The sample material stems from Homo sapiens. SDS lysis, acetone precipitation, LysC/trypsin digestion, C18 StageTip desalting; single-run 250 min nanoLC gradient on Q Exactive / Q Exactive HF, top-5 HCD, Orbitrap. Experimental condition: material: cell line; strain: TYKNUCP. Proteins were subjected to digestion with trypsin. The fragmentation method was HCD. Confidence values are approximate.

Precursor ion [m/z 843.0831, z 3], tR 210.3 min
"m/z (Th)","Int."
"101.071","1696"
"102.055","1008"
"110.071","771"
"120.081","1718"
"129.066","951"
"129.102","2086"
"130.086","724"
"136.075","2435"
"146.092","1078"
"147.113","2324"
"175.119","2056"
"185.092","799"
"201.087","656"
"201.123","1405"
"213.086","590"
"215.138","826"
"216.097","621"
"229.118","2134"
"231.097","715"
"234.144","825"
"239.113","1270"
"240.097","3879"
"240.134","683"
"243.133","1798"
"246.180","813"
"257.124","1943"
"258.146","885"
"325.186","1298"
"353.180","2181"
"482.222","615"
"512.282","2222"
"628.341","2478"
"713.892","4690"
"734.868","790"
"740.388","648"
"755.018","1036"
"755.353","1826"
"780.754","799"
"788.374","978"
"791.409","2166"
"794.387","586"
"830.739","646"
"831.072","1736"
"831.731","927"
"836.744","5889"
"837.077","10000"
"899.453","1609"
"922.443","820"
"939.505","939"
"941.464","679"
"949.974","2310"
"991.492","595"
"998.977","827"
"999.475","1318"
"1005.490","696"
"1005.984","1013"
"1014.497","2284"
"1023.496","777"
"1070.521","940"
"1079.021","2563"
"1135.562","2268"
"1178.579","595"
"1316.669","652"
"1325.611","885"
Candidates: {"QQLEETSEIRSDLEQLDHEVK with an M+1 precursor": "probable"}
Molecular formula: C105H172N30O42
Species: Homo sapiens
Observed mass: 2526.227 Da (M+1 peak)
Residues whose order the peaks leave open: S7-E8, R10-Q15, L16-D17, H18-E19
Ion assignments:
m/z 147.113: y1
m/z 246.180: y2
m/z 512.282: y4
m/z 740.388: y6
m/z 734.868: y12++
m/z 791.409: y13++
m/z 899.453: y15++
m/z 949.974: y16++
m/z 1014.497: y17++
m/z 1079.021: y18++
m/z 1135.562: y19++
m/z 257.124: b2
m/z 129.102: y1-H2O
m/z 130.086: y1-NH3
m/z 1005.490: y17-H2O++
m/z 1005.984: y17-NH3++
m/z 1070.521: y18-NH3++
m/z 239.113: b2-H2O
m/z 240.097: b2-NH3
m/z 353.180: b3-NH3
m/z 482.222: b4-NH3
m/z 941.464: b16-H2O++
m/z 998.977: b17-H2O++
m/z 999.475: b17-NH3++
m/z 101.071: a1
m/z 836.744: p-H2O+++
m/z 837.077: p-NH3+++
m/z 201.123: int. DL-CO
m/z 213.086: int. ET-H2O
m/z 215.138: int. LE-CO
m/z 229.118: int. DL
m/z 231.097: int. ET
m/z 243.133: int. LE
m/z 102.055: E immonium
m/z 110.071: H immonium